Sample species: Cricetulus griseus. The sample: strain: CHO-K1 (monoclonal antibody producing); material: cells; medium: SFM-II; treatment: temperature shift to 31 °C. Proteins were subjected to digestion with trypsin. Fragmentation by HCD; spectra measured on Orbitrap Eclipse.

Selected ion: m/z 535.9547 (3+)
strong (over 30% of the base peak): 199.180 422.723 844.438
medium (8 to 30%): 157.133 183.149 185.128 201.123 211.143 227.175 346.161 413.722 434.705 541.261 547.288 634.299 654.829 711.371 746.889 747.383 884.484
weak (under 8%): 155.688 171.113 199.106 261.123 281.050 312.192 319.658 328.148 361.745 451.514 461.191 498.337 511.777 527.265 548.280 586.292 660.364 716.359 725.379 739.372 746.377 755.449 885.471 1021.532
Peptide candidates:
- LALSEAHEQEPLLR	0.99
PTMs: none
Elemental formula: C70H116N20O23
Mass error: -6.2 ppm
Matched intensity: 21%
Backbone bonds with an ion: 7 of 13
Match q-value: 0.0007
Observed mass: 1604.842 Da
What each peak is:
ion	m/z
y12++	711.37
y13++	746.89
a2	157.13
b2	185.13
y11++	654.83
y7	884.48
y4	498.34
y8	1021.53
y6	755.45